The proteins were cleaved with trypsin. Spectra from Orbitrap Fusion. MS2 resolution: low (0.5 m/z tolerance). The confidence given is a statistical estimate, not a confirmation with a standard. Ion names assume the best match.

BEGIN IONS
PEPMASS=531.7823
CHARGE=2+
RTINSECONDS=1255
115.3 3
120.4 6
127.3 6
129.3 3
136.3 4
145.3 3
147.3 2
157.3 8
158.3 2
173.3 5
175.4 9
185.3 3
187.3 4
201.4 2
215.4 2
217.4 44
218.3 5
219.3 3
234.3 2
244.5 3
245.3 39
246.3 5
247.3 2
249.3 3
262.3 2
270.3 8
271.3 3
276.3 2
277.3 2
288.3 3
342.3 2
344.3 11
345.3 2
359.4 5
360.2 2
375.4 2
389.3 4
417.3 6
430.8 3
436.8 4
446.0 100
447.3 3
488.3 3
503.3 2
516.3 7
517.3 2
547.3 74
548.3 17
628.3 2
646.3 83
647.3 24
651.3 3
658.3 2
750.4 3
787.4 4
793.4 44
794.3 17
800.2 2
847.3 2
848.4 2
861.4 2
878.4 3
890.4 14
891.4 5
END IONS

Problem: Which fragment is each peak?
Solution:
y1 +R: 175.4
y2 +L: 288.3
y3 +A: 359.4
y5 +TS: 547.3
y6 +V: 646.3
y7 +F: 793.4
y8 +P: 890.4
y8^2: 446.0
b2 +GD: 173.3
b4 +PF: 417.3
b5 +V: 516.3
y1-H2O: 157.3
y3-NH3: 342.3
y6-H2O: 628.3
a4: 389.3
b5 iso1: 517.3
y5 iso1: 548.3
y6 iso1: 647.3
y7 iso1: 794.3
y8 iso1: 891.4

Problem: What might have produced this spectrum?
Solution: GDPFVTSALR - 0.99

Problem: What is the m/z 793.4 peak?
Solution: m/z 793.4 is labelled y7, which refers to the last 7 residues (FVTSALR), charge 1+.

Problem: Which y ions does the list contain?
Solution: y1, y2, y3, y5, y6, y7 and y8.